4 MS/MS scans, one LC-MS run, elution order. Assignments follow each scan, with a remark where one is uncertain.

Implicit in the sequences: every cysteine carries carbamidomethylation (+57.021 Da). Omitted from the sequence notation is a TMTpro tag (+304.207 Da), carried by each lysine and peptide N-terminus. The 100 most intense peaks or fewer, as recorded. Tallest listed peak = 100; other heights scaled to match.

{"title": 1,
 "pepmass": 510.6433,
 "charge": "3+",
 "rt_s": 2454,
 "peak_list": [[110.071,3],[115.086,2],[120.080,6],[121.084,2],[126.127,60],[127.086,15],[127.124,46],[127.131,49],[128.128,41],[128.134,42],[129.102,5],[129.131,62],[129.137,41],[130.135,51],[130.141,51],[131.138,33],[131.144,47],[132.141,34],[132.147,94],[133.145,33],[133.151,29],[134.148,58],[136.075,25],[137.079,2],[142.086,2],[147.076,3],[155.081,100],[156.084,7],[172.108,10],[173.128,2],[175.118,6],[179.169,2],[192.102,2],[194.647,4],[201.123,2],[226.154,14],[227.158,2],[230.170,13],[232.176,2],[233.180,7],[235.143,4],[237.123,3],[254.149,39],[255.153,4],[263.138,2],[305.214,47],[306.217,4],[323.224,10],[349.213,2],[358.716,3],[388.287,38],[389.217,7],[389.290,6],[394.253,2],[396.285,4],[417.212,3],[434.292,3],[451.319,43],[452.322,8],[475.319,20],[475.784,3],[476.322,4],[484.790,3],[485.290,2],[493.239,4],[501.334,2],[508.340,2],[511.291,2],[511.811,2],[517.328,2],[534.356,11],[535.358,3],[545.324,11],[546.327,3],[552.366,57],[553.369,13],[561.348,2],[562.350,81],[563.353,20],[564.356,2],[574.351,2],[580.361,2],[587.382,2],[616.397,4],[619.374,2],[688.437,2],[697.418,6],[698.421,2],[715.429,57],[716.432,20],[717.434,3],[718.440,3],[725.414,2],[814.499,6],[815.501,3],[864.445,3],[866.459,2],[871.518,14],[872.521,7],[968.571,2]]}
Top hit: not identified
Precursor neutral mass: 1528.908 Da

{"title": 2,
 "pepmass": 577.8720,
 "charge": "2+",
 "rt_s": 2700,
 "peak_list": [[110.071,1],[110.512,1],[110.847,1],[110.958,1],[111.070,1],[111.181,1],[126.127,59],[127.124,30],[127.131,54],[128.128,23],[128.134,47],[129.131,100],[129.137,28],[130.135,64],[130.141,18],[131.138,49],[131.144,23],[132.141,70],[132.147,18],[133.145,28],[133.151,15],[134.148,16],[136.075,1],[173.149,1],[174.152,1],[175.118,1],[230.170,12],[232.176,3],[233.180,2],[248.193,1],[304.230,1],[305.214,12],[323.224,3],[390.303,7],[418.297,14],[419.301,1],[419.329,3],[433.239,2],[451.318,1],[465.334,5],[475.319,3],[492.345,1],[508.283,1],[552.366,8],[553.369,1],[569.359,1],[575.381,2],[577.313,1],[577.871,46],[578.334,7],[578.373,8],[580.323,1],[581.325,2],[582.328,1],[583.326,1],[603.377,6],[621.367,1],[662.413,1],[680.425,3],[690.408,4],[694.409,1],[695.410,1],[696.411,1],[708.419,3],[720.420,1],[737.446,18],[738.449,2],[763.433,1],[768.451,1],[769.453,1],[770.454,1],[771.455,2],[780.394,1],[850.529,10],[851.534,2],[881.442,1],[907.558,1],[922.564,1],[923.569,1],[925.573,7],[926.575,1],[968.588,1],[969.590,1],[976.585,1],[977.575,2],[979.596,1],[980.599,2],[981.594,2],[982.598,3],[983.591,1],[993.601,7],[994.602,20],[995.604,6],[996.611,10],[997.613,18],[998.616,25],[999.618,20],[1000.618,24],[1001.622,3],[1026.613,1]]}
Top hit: no peptide assigned
Precursor neutral mass: 1153.729 Da

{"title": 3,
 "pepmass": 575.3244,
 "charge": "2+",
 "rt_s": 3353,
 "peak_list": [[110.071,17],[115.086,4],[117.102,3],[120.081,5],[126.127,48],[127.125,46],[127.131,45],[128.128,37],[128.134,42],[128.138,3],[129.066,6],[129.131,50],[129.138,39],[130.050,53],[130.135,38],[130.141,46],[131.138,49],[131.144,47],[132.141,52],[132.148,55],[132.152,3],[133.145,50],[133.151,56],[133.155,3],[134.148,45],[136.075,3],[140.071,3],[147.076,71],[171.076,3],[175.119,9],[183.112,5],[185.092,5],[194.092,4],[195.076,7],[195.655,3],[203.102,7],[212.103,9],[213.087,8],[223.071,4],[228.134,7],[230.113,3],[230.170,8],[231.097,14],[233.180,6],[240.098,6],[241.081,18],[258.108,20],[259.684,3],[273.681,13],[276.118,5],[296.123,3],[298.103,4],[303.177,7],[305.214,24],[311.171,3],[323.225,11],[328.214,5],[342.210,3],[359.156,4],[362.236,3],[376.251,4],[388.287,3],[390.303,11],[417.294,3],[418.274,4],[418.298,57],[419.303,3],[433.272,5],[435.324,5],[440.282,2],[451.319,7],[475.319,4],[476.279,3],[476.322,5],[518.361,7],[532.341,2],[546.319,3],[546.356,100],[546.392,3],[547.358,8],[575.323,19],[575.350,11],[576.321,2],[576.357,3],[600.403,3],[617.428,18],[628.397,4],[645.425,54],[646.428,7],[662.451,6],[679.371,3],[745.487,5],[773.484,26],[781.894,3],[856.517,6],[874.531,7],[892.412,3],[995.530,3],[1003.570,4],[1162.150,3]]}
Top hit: IQVQTEQ (moderate)
Precursor neutral mass: 1148.634 Da
Ion assignments: y1 = 147.08 | y2 = 276.12 | b1 = 418.30 | b2 = 546.36 | b3 = 645.43 | b4 = 773.48 | b5 = 874.53 | b6 = 1003.57 | y1-18 = 129.07 | y2-18 = 258.11 | y3-18 = 359.16 | b3-17 = 628.40 | b5-18 = 856.52 | a1 = 390.30 | a2 = 518.36 | a3 = 617.43 | a4 = 745.49 | parent(2+) = 575.32 | internal TE-28 = 203.10 | internal QT-18 = 212.10 | internal TE-18 = 213.09 | internal QV = 228.13 | internal QT = 230.11 | internal TE = 231.10 | tag ion = 305.21 | tag reporter = 126.13 | tag reporter = 127.13 | tag reporter = 127.13 | tag reporter = 128.13 | tag reporter = 128.13 | tag reporter = 128.14 | tag reporter = 129.13 | tag reporter = 129.14 | tag reporter = 130.14 | tag reporter = 130.14 | tag reporter = 131.14 | tag reporter = 131.14 | tag reporter = 132.14 | tag reporter = 132.15 | tag reporter = 132.15 | tag reporter = 133.15 | tag reporter = 133.15 | tag reporter = 133.16 | tag reporter = 134.15 | b1 13C = 419.30 | b2 13C = 547.36 | b3 13C = 646.43

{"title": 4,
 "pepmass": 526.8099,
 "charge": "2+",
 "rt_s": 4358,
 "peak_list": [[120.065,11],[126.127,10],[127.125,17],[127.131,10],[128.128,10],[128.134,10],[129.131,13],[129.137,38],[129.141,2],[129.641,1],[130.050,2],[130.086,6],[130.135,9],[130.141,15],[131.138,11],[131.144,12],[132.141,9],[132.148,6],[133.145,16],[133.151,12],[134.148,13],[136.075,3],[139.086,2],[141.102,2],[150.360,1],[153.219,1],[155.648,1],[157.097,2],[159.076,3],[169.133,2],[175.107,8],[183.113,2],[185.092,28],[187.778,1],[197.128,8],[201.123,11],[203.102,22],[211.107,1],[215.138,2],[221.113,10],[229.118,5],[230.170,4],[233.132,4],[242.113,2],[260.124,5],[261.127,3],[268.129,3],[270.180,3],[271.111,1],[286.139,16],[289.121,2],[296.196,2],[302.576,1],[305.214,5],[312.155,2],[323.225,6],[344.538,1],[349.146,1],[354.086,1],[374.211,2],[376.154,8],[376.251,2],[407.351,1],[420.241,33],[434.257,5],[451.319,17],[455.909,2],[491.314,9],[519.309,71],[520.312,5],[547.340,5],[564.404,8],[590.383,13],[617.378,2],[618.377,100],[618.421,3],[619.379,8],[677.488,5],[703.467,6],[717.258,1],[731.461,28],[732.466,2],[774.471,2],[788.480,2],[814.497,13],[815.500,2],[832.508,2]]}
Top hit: no peptide assigned
Precursor neutral mass: 1051.605 Da

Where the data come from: Organism(s): Homo sapiens. Protease: trypsin. Recorded with HCD fragmentation (instrument: Orbitrap Exploris 480).